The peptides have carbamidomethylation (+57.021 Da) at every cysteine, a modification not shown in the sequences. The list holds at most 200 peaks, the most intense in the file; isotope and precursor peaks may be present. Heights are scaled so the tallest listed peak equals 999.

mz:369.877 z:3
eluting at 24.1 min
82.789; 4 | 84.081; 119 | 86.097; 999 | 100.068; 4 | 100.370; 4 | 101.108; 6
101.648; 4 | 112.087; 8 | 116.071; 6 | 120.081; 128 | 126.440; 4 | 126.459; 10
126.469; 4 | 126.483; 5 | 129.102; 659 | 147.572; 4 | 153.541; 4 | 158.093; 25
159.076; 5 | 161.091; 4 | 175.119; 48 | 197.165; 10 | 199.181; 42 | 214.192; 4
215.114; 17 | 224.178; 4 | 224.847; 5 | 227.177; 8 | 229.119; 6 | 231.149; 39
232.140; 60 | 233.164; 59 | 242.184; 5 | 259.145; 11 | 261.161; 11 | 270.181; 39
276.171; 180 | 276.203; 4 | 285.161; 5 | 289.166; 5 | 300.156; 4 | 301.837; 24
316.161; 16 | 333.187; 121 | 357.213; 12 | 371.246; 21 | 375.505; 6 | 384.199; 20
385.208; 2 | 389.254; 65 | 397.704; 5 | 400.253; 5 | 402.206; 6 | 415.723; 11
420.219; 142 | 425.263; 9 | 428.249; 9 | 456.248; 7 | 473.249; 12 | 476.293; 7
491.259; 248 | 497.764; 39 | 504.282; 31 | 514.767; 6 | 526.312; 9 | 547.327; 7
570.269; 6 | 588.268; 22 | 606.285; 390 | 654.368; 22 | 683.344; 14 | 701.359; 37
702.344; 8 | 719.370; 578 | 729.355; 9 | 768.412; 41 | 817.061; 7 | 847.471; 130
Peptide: IFKIDASTGR
Chance of being right: 99%
Formula: C49H82N14O15
Monoisotopic mass: 1106.6084 Da
Share of listed intensity explained: 76%
Backbone bonds with an ion: 9 of 9
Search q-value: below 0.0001
Source protein: 6-phosphogluconolactonase (SMACR_07732, A0A8S8ZMK4)
Residues: 189-198
Taxon: Sordaria macrospora
Measured neutral mass: 1106.609 Da
Fragment assignments: 84.081 [imm K-17], 86.097 [imm L/I], 101.108 [imm K], 112.087 [imm R-17], 120.081 [imm F], 158.093 [y1-17], 159.076 [int(AS)], 175.119 [y1], 214.192 [int(KI-28)], 215.114 [y2-17], 229.119 [int(ID)], 232.140 [y2], 233.164 [a2], 242.184 [int(KI)], 261.161 [b2], 276.171 [int(FK)], 300.156 [int(IDA)], 316.161 [y3-17], 333.187 [y3], 357.213 [int(KID)], 389.254 [b3], 402.206 [y4-18], 415.723 [y8-17^2], 420.219 [y4], 428.249 [int(KIDA)], 473.249 [y5-18], 491.259 [y5], 497.764 [y9^2], 504.282 [int(FKID)], 588.268 [y6-18], 606.285 [y6], 701.359 [y7-18], 702.344 [y7-17], 719.370 [y7], 847.471 [y8]
Likely interfering peptide: ILLNQTHLR, 3+, precursor 369.89. Ions: 227.177 [b2], 425.263 [y3], 526.312 [y4], 654.368 [y5], 768.412 [y6]

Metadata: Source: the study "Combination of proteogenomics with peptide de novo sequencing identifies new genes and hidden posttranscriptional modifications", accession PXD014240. Organism(s): Sordaria macrospora. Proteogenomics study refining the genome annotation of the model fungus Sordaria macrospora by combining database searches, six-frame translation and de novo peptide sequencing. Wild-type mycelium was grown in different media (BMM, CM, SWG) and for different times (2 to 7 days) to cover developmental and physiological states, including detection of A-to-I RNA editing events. The peptides result from digestion with trypsin.